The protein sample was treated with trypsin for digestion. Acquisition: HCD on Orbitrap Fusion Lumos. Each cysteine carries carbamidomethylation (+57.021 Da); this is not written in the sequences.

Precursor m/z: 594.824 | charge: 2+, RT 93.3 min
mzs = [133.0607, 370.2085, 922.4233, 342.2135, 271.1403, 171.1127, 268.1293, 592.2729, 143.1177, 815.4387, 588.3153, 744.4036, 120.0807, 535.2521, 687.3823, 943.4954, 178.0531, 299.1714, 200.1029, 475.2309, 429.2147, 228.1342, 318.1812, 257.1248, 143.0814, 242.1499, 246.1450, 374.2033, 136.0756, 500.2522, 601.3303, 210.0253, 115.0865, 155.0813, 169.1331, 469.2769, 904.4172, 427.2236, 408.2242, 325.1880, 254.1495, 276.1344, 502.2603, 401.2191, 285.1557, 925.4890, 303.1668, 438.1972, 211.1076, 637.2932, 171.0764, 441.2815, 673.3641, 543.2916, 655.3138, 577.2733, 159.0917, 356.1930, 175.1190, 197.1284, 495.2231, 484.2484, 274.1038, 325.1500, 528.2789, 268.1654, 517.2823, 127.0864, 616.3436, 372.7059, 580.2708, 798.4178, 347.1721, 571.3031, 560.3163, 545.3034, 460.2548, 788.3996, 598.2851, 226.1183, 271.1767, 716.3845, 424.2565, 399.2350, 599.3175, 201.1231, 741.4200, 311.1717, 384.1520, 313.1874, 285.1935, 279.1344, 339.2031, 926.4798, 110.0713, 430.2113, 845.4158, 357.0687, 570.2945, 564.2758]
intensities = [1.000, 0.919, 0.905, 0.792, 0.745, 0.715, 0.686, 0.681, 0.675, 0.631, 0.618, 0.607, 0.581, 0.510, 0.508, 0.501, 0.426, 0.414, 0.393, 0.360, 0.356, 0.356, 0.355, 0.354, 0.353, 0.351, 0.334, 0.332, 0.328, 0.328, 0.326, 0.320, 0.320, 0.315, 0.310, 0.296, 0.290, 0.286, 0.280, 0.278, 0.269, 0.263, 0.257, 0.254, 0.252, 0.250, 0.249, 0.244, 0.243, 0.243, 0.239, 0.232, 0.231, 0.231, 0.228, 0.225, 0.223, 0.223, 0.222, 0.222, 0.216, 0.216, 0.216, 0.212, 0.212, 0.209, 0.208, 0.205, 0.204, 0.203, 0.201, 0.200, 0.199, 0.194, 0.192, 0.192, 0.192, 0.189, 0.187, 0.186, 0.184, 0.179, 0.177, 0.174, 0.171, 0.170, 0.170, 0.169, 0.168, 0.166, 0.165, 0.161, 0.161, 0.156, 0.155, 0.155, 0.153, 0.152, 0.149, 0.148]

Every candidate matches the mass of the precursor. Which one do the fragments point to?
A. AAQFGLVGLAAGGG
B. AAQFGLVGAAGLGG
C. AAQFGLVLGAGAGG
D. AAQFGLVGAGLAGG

B, AAQFGLVGAAGLGG. The b and y ion matches total 9 for A, 14 for B, 8 for C and 11 for D.

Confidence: very strong
Identified fragments: 115.0865 is a2; 120.0807 is immonium F; 133.0607 is y2; 143.0814 is b2; 200.1029 is int(GAA); 228.1342 is y3-H2O; 242.1499 is int(AGL); 246.1450 is y3; 257.1248 is int(GAAG); 271.1403 is b3; 285.1557 is y4-H2O; 299.1714 is int(VGAA); 303.1668 is y4; 313.1874 is int(AAGL); 318.1812 is int(FGL); 347.1721 is int(AQF); 374.2033 is y5; 475.2309 is b5; 502.2603 is y7; 560.3163 is a6; 588.3153 is b6; 601.3303 is y8; 687.3823 is b7; 744.4036 is b8; 798.4178 is b9-NH3; 815.4387 is b9; 925.4890 is b11-H2O; 926.4798 is b11-NH3; 943.4954 is b11